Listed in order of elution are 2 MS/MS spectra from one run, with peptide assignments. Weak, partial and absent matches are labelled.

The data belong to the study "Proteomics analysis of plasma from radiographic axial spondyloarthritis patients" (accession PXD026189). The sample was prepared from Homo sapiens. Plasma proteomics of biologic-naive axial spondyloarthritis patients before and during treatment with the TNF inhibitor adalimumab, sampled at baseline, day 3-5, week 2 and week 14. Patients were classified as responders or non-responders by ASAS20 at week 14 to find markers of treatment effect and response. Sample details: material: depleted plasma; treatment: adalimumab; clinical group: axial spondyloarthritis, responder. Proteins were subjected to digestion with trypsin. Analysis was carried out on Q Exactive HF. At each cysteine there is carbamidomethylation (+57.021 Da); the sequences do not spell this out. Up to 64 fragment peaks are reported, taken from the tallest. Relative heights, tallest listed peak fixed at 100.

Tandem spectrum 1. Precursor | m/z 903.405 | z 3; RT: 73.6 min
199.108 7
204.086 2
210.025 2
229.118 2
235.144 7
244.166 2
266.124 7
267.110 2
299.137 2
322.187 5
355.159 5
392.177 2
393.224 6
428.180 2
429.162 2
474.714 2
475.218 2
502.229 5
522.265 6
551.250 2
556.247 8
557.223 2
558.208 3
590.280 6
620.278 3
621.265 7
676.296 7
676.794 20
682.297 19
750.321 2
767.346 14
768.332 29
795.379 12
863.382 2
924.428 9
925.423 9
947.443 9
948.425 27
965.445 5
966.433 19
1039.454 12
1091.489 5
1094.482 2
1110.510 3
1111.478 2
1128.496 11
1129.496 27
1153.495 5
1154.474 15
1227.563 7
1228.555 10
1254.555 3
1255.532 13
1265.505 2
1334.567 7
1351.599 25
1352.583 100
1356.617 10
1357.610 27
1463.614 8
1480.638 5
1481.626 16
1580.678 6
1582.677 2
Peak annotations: y(2) = 322.187 | y(3) = 393.224 | y(4) = 522.265 | y(5) = 682.297 | y(6) = 795.379 | y(7) = 924.428 | y(8) = 1039.454 | y(9) = 1153.495 | y(10) = 1254.555 | y(11) = 1351.599 | y(11)^2 = 676.296 | y(12) = 1480.638 | b(2) = 266.124 | b(5) = 621.265 | b(6) = 768.332 | b(8) = 966.433 | b(9) = 1129.496 | b(10) = 1228.555 | b(11) = 1357.610 | y(11)-NH3 = 1334.567 | y(12)-NH3 = 1463.614 | y(14)-NH3^2 = 863.382 | b(6)-H2O = 750.321 | b(8)-H2O = 948.425 | b(8)-H2O^2 = 474.714 | b(9)-H2O = 1111.478 | b(9)-H2O^2 = 556.247 | internal PT = 199.108 | internal VE = 229.118 | internal QPQ(deam) = 355.159 | internal PTND = 428.180 | internal EFPT = 475.218 | internal PTNDE = 557.223 | internal PTYVE = 590.280
Candidates, best first:
#1 HQPQ(deam)EFPTYVEPTNDEICEAFR (40%)
#2 HQ(deam)PQEFPTYVEPTNDEICEAFR (30%)
#3 HQPQEFPTYVEPTN(deam)DEICEAFR (20%)
The fragments leave the site open.

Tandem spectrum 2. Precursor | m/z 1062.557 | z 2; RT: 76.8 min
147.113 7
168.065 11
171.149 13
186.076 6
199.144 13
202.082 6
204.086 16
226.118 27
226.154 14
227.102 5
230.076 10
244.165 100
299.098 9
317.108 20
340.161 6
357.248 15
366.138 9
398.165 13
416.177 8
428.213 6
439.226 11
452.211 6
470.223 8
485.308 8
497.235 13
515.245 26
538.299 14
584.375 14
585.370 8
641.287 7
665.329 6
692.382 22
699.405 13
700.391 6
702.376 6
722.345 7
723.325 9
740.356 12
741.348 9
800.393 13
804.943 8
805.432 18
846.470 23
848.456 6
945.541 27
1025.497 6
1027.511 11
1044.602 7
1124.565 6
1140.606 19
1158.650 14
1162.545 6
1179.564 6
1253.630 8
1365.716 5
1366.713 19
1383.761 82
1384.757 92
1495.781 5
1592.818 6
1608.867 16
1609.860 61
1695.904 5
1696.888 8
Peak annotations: y(1) = 147.113 | y(2) = 244.165 | y(3) = 357.248 | y(4) = 485.308 | y(5) = 584.375 | y(6) = 699.405 | y(7) = 846.470 | y(8) = 945.541 | y(9) = 1044.602 | y(10) = 1158.650 | y(12) = 1384.757 | y(14) = 1609.860 | y(14)^2 = 805.432 | y(15) = 1696.888 | b(2) = 199.144 | b(4) = 428.213 | b(5) = 515.245 | b(7) = 740.356 | b(11) = 1179.564 | y(2)-H2O = 226.154 | y(13)-NH3 = 1495.781 | y(14)-NH3 = 1592.818 | b(5)-H2O = 497.235 | b(7)-H2O = 722.345 | b(7)-NH3 = 723.325 | b(11)-NH3 = 1162.545 | a(2) = 171.149 | internal NS = 202.082 | internal PQ = 226.118 | internal PQ(deam) = 227.102 | internal N(deam)N = 230.076 | internal N(deam)NS-H2O = 299.098 | internal N(deam)NS = 317.108 | internal VN(deam)NS = 416.177 | internal PQPQ(deam) = 452.211 | internal PQPQ(deam)NV = 665.329
Candidates, best first:
#1 VVN(deam)NSPQPQ(deam)NVVFDVQIPK (35%)
#2 VVN(deam)NSPQPQNVVFDVQIPK picked at isotope +1 (25%)
#3 VVN(deam)NSPQ(deam)PQNVVFDVQIPK (20%)
#4 VVNN(deam)SPQPQ(deam)NVVFDVQIPK (10%)